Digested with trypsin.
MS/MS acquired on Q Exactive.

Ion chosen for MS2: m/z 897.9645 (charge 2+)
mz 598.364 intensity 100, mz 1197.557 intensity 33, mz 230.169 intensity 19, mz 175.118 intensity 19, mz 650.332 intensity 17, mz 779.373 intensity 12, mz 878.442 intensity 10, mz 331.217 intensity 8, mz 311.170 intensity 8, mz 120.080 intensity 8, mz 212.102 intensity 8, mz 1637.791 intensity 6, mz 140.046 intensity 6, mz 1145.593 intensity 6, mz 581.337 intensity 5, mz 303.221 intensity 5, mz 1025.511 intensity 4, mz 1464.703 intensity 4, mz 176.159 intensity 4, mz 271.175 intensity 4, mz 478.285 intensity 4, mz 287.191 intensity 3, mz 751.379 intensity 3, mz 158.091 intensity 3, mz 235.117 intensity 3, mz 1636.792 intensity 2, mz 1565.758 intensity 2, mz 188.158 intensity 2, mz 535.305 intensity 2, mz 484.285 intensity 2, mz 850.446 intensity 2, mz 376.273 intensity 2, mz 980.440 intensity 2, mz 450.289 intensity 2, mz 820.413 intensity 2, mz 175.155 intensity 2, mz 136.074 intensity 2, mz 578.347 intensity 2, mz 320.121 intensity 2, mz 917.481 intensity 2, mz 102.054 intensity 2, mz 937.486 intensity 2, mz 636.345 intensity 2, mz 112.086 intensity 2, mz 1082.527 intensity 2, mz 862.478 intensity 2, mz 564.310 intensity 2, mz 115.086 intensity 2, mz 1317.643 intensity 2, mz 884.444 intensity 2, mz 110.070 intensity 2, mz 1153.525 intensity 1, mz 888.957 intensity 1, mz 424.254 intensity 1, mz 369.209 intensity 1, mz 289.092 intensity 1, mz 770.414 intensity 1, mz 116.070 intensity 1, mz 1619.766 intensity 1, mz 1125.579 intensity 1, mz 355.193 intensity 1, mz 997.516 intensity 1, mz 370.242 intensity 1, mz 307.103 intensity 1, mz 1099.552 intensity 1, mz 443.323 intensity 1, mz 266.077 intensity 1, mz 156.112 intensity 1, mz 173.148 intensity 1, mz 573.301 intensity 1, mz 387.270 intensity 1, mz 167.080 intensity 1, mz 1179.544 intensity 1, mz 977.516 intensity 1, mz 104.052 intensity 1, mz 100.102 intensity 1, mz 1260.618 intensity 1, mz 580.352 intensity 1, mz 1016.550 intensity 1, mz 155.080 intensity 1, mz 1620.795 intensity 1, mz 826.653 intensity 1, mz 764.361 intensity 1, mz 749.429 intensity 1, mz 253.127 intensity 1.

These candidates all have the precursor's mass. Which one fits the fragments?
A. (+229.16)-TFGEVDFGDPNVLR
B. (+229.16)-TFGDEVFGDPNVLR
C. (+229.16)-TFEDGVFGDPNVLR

Best fit: B
For the b and y ions, the match counts are 16 for A, 21 for B and 16 for C.

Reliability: 0.99
What each peak is: 102.05 -> immonium E | 112.09 -> immonium R-NH3 | 120.08 -> immonium F | 158.09 -> y1-NH3 | 175.12 -> y1 | 212.10 -> int PN | 230.17 -> intact tag | 271.18 -> y2-NH3 | 303.22 -> a1 | 311.17 -> int PNV | 320.12 -> int FGD | 331.22 -> b1 | 370.24 -> y3-NH3 | 387.27 -> y3 | 424.25 -> int PNVL | 450.29 -> a2 | 478.29 -> b2 | 484.29 -> y4-NH3 | 535.31 -> b3 | 573.30 -> y10²⁺ | 581.34 -> y5-NH3 | 598.36 -> y5 | 650.33 -> b4 | 751.38 -> a5 | 770.41 -> y7 | 779.37 -> b5 | 850.45 -> a6 | 878.44 -> b6 | 888.96 -> precursor-H2O²⁺ | 917.48 -> y8 | 997.52 -> a7 | 1016.55 -> y9 | 1025.51 -> b7 | 1082.53 -> b8 | 1145.59 -> y10 | 1179.54 -> b9-H2O | 1197.56 -> b9 | 1260.62 -> y11 | 1317.64 -> y12 | 1464.70 -> y13 | 1620.80 -> b13